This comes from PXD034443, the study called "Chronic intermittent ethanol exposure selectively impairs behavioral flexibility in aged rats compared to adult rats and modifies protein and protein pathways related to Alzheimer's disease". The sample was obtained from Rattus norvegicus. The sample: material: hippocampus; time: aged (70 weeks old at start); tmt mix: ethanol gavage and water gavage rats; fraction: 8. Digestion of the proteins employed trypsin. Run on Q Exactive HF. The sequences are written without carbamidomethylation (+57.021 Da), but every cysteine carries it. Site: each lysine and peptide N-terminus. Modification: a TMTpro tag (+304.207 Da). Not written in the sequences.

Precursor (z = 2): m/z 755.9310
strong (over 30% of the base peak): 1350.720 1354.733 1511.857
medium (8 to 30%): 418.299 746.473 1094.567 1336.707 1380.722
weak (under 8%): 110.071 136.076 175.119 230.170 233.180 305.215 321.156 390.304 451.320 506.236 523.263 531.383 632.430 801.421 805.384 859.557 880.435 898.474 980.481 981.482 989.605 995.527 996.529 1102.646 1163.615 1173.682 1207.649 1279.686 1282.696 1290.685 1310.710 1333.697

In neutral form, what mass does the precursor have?
Applying (m/z − 1.00728) × 2 yields 1509.847 Da.

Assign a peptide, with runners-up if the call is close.
IITNLENAYR [0.99]

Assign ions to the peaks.
136.08 -> Imm-Y, 175.12 -> y1, 305.22 -> whole tag, 321.16 -> y2-17, 390.30 -> a1, 418.30 -> b1, 506.24 -> y4-17, 523.26 -> y4, 531.38 -> b2, 632.43 -> b3, 746.47 -> b4, 859.56 -> b5, 980.48 -> y8, 1102.65 -> b7, 1173.68 -> b8